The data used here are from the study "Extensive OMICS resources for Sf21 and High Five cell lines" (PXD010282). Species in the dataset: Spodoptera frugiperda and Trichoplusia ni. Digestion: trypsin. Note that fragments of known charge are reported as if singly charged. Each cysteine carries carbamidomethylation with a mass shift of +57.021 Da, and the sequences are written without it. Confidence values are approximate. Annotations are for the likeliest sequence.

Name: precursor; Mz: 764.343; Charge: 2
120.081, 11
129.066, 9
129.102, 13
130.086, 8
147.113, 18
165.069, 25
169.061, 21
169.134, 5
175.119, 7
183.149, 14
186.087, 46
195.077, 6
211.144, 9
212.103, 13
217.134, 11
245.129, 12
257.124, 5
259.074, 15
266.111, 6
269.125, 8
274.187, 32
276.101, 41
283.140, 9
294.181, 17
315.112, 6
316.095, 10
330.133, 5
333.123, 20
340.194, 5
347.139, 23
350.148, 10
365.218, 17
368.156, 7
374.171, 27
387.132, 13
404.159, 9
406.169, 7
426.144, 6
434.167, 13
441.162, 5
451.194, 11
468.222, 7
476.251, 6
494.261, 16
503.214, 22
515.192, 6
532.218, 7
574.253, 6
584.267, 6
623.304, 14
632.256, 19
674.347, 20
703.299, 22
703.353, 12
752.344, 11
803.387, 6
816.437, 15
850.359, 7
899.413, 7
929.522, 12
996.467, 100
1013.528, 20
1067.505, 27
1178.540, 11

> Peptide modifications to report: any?
Yes, it is modified: oxidation on M3.

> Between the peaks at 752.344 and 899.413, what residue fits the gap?
Observed difference: 147.069. Matching residue: phenylalanine (F). Residue mass: 147.068.

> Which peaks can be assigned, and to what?
y1 = 147.113, y2 = 294.181, y3 = 365.218, y4 = 494.261, y5 = 623.304, y6 = 752.344, y7 = 899.413, y8 = 996.467, y9 = 1067.505, b2 = 186.087, b3 = 333.123, b5 = 532.218, y1-H2O = 129.102, y1-NH3 = 130.086, y4-H2O = 476.251, y10-NH3 = 1178.540, b2-NH3 = 169.061, b3-CH4SO = 269.125, b3-H2O = 315.112, b3-NH3 = 316.095, b5-CH4SO = 468.222, b5-NH3 = 515.192, int. PF-CO = 217.134, int. PF = 245.129, int. QM[Oxidation] = 276.101, int. EEA = 330.133, int. M[Oxidation]QA = 347.139, int. PFE = 374.171, int. QM[Oxidation]Q = 404.159, int. PFEE = 503.214, int. PFEEE = 632.256, int. PFEEEA = 703.299, immonium F = 120.081

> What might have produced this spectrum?
GQM[Oxidation]QAPFEEEAFK
Chance of being right: 0.99

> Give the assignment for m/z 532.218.
mz=532.218; ion=b5; description=the first 5 residues (GQMQA), charge 1+

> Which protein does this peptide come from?
Peptidyl-prolyl cis-trans isomerase (LOC118278058, A0A2H1V2T2, Spodoptera frugiperda), residues 122 to 134 (other genes whose proteins hold it: 1).